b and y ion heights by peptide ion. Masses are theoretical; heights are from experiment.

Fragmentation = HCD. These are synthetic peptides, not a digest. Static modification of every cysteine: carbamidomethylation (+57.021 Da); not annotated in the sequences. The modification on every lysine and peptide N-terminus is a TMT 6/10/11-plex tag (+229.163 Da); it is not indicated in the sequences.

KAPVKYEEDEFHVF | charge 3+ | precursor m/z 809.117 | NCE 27
265.155	7	y2+
402.214	13	y3+
549.282	7	y4+
587.428	4	b1+
606.426	4	b5++
658.465	2	b2+
678.325	4	y5+
687.957	2	b6++
752.479	7	b7++
817.000	9	b8++
874.513	33	b9++
939.035	50	b10++
1012.569	100	b11++
1081.099	11	b12++

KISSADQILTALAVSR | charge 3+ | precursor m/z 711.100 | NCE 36
175.119	9	y1+
262.151	3	y2+
294.218	6	b1++
350.760	5	b2++
361.219	3	y3+
394.276	8	b3++
432.257	8	y4+
437.792	9	b4++
473.310	7	b5++
530.824	94	b6++
545.341	10	y5+
587.428	3	b1+
594.853	100	b7++
616.378	16	y6+
651.395	50	b8++
707.937	20	b9++
717.425	43	y7+
758.461	9	b10++
787.544	1	b3+
793.980	6	b11++
830.509	49	y8+
850.522	3	b12++
874.576	2	b4+
886.040	2	b13++
943.594	15	y9+
945.613	2	b5+
979.090	3	b15++
1060.640	9	b6+
1071.652	20	y10+
1186.679	6	y11+
1188.699	9	b7+
1257.716	3	y12+
1301.783	3	b8+
1344.748	3	y13+
1431.780	5	y14+
1544.864	3	y15+

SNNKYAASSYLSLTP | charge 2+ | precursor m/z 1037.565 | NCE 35
116.071	12	y1+
217.118	13	y2+
317.202	4	b1+
431.245	2	b2+
545.288	2	b3+
604.345	26	b7++
647.861	30	b8++
691.377	82	b9++
772.909	100	b10++
829.451	82	b11++
872.967	89	b12++
902.546	4	b4+
929.509	11	b13++
980.033	7	b14++
1065.609	5	b5+
1136.646	6	b6+
1207.684	5	b7+
1294.716	4	b8+
1381.748	4	b9+
1544.811	3	b10+
1657.895	2	b11+
1744.927	1	b12+

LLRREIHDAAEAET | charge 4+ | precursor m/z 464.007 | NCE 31
120.066	35	y1+
383.247	2	b7+++
384.774	3	b4++
421.589	42	b8+++
445.268	18	b9+++
449.295	2	b5++
468.947	32	b10+++
511.961	100	b11+++
535.641	74	b12+++
574.367	4	b7++
578.655	25	b13+++
631.880	12	b8++
667.399	5	b9++
702.917	7	b10++
767.439	32	b11++
802.957	12	b12++

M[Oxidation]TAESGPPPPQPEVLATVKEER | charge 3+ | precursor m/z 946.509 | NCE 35
175.119	9	y1+
304.162	8	y2+
377.206	6	b1+
433.204	2	y3+
478.253	6	b2+
495.793	1	y6++
531.311	2	y7++
549.290	13	b3+
587.853	3	y8++
637.388	7	y9++
678.333	13	b4+
750.435	41	y11++
765.365	7	b5+
790.462	5	y4+
814.464	3	y12++
822.386	100	b6+
862.991	10	y13++
889.530	4	y5+
911.517	38	y14++
919.439	14	b7+
960.044	22	y15++
990.578	9	y6+
1008.570	17	y16++
1016.492	3	b8+
1037.081	3	y17++
1061.615	15	y7+
1080.597	3	y18++
1145.118	1	y19++
1174.699	18	y8+
1180.637	4	y20++
1231.160	2	y21++
1273.768	11	y9+
1332.204	1	b21++
1338.656	5	b11+
1402.810	5	y10+
1499.863	62	y11+
1627.922	6	y12+
1724.974	26	y13+
1822.027	17	y14+
1919.080	5	y15+

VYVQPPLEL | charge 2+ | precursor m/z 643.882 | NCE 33
132.102	2	y1+
261.145	2	y2+
329.239	6	b1+
471.281	5	y4+
492.302	13	b2+
568.334	44	y5+
591.370	28	b3+
719.429	100	b4+
816.482	2	b5+
1026.619	5	b7+
1155.661	1	b8+

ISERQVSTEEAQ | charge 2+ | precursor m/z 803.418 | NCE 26
147.076	20	y1+
218.114	13	y2+
343.254	15	b1+
347.156	4	y3+
430.286	3	b2+
471.782	5	b6++
515.298	4	b7++
559.329	8	b3+
565.822	5	b8++
630.343	30	b9++
664.278	2	y6+
694.865	86	b10++
715.430	5	b4+
730.383	100	b11++
942.557	11	b6+
1029.589	5	b7+
1047.506	9	y9+
1130.637	4	b8+
1176.549	3	y10+
1259.679	8	b9+
1263.581	17	y11+
1388.722	16	b10+
1459.759	15	b11+

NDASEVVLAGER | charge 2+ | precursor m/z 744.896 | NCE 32
175.119	89	y1+
304.162	3	y2+
344.213	25	b1+
361.183	10	y3+
432.220	14	y4+
459.240	100	b2+
530.277	21	b3+
545.304	13	y5+
617.309	10	b4+
644.373	12	y6+
743.441	27	y7+
746.352	54	b5+
845.420	67	b6+
872.484	10	y8+
944.489	72	b7+
959.516	24	y9+
1030.553	89	y10+
1057.573	32	b8+
1128.610	24	b9+
1145.580	25	y11+
1185.631	8	b10+
1314.674	28	b11+

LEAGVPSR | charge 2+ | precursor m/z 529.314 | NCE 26
175.119	46	y1+
343.254	29	b1+
359.204	19	y3+
472.297	44	b2+
515.294	10	y5+
543.334	6	b3+
586.331	46	y6+
600.355	20	b4+
699.424	100	b5+
715.373	39	y7+
883.509	32	b7+

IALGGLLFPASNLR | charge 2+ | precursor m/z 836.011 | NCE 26
175.119	25	y1+
288.203	5	y2+
343.254	100	b1+
402.246	3	y3+
414.291	64	b2+
489.278	5	y4+
527.375	95	b3+
584.397	30	b4+
641.418	14	b5+
657.368	71	y6+
754.502	44	b6+
804.436	53	y7+
867.586	64	b7+
917.520	38	y8+
1014.655	77	b8+
1030.604	11	y9+
1087.626	24	y10+
1144.647	79	y11+
1182.745	6	b10+
1257.731	37	y12+
1328.769	77	y13+
1496.904	11	b13+